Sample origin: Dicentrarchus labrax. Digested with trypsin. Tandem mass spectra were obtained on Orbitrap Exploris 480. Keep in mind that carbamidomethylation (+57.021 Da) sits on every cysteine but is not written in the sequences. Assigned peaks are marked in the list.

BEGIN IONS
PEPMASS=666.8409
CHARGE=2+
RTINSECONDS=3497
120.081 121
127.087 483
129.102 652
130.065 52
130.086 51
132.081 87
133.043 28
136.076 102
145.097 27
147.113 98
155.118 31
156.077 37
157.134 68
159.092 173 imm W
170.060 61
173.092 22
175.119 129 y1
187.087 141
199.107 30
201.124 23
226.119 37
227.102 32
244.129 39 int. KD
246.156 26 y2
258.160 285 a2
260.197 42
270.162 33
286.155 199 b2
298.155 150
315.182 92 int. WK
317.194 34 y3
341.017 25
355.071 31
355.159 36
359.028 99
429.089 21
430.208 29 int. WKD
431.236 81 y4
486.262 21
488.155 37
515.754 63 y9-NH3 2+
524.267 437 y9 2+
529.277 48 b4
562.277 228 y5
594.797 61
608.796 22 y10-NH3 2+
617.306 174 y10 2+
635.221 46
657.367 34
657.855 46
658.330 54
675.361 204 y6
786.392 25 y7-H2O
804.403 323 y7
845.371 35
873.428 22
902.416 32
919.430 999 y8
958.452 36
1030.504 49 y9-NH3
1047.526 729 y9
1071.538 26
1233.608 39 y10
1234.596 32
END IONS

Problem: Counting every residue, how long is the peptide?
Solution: 11 amino acid residues.

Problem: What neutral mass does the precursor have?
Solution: 1331.667 Da, obtained as 2 × (m/z − 1.00728).

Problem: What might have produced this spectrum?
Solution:
* VWKDEIMNAAR (secure)